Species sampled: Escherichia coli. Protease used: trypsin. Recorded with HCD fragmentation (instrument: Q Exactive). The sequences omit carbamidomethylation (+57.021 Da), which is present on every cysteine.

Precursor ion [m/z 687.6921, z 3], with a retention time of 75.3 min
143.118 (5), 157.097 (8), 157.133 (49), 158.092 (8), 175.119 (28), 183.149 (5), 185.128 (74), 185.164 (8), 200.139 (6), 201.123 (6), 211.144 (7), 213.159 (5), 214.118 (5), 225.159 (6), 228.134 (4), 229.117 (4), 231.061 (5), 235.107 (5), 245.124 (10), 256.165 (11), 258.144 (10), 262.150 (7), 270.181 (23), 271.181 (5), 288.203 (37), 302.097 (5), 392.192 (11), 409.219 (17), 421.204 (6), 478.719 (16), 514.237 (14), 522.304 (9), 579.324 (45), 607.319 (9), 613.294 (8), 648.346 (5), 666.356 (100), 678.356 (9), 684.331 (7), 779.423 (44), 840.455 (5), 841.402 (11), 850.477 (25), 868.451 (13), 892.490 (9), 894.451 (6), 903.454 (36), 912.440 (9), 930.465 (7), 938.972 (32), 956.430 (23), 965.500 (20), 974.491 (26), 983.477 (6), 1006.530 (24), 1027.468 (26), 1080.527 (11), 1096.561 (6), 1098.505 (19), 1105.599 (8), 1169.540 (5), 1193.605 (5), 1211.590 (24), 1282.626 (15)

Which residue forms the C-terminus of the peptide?
Arginine, symbol R.

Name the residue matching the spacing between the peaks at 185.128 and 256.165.
The interval measures 71.037 and matches alanine (A), residue mass 71.037.

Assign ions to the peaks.
- y1, 175.12
- y2, 262.15
- y3, 409.22
- y4, 522.30
- y5, 579.32
- y6, 666.36
- y8, 850.48
- y9, 965.50
- y10, 1080.53
- y11, 1193.61
- y16^2, 903.45
- y17^2, 938.97
- y18^2, 974.49
- b2, 185.13
- b3, 256.17
- b8, 868.45
- b10, 1096.56
- b11, 1211.59
- b12, 1282.63
- y1-17, 158.09
- y2-17, 245.12
- y3-17, 392.19
- y6-18, 648.35
- y16-18^2, 894.45
- y17-17^2, 930.47
- a2, 157.13
- a8, 840.46
- internal-LS, 201.12
- internal-ID, 229.12
- internal-DD, 231.06
- internal-FS, 235.11
- internal-LSG, 258.14
- internal-DDA, 302.10
- internal-PTREE, 613.29

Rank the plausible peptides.
IAAPTREEIDDALSGLFSR - 0.99
Probably mixed in: GVLVNITAGFDLR/2 at m/z 687.89, with b2 157.10, b3 270.18, y2 288.20, y5 607.32, y6 678.36, y8 892.49, y9 1006.53, y10 1105.60